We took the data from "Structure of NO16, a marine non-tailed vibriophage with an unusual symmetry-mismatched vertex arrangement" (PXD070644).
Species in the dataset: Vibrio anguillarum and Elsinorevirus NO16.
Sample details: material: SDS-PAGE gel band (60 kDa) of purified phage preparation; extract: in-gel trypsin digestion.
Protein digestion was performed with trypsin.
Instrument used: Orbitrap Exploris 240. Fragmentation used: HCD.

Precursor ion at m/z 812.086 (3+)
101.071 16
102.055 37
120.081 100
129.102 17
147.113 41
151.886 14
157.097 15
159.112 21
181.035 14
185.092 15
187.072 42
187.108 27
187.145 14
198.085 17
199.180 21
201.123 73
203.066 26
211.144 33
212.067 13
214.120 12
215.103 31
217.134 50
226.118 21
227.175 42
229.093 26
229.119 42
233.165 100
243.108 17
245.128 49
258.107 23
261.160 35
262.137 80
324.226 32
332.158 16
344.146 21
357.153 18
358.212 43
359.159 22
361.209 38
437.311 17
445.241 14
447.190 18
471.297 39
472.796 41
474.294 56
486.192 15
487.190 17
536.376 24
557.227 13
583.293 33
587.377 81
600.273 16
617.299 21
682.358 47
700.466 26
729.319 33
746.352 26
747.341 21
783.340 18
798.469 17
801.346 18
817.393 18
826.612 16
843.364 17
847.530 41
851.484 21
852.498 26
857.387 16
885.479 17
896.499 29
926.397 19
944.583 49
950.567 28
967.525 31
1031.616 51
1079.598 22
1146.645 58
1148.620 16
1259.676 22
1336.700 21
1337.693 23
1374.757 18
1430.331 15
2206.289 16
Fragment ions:
y1	147.113
y2	262.137
y3	361.209
y4	474.294
y5	587.377
y6	700.466
y7	847.530
y8	944.583
y8(2+)	472.796
y9	1031.616
y10	1146.645
y12	1374.757
b2	261.160
b5	617.299
b6	746.352
b7	817.393
y1-H2O	129.102
b5-NH3	600.273
b6-NH3	729.319
b8-NH3	857.387
a2	233.165
internal-EAG	258.107
internal-DLD	344.146
internal-NNQ	357.153
internal-PFI	358.212
internal-GSVD	359.159
internal-DSPF	447.190
internal-PFIL	471.297
internal-NNQE	486.192
Imm-Q	101.071
Imm-E	102.055
Imm-F	120.081
Best match: FINNQEAGSVDLDSPFILLVDK - 99%
Formula: C110H172N26O36
Monoisotopic mass: 2433.2428 Da
Matched intensity: 49%
Backbone bonds with an ion: 15 of 21
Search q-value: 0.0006